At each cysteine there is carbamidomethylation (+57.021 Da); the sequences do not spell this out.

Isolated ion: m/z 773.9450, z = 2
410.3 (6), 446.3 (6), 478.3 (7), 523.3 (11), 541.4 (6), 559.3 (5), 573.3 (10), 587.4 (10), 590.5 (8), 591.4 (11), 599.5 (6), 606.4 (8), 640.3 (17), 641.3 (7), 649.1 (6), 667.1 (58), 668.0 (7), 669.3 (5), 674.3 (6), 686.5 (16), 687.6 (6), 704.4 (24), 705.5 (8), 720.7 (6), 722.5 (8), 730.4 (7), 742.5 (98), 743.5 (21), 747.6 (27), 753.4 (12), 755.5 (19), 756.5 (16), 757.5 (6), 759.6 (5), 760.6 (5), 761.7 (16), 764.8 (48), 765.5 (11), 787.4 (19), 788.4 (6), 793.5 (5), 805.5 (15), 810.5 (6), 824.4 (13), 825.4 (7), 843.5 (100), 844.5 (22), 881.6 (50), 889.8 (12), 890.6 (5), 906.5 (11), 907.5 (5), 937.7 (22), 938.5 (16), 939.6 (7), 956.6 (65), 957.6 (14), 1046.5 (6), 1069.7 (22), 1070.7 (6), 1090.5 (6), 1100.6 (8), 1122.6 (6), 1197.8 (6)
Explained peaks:
742.5 y7
843.5 y8 +T
956.6 y9 +L
1069.7 y10 +L
1197.8 y11 +Q
599.5 y11²⁺
649.1 y12²⁺ +V
478.3 b4
591.4 b5 +L
704.4 b6 +L
805.5 b7 +T
541.4 y5-NH3
573.3 b5-H2O
686.5 b6-H2O
787.4 b7-H2O
764.8 precursor-H2O²⁺
687.6 b6-H2O M+1
705.5 b6 M+1
743.5 y7 M+1
844.5 y8 M+1
957.6 y9 M+1
1070.7 y10 M+1
Top candidate: YSVQLLTPSNILAK
Chance of being right: 0.90
Modified residues: none | Calculated monoisotopic mass: 1545.8766 Da | Error: -0.8 ppm | Explained intensity: 53% | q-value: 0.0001

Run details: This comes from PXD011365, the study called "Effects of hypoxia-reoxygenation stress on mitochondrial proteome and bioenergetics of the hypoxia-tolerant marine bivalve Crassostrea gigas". Taxon: Magallana gigas. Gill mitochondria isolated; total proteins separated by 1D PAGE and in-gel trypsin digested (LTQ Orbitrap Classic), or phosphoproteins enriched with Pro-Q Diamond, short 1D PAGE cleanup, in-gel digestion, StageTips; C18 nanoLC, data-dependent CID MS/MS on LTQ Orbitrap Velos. Conditions of this sample: material: gill mitochondria; extract: phosphoprotein-enriched mitochondrial proteins. Peptides were produced with trypsin as the protease. Low-resolution MS/MS; allow 0.5 m/z on fragment masses.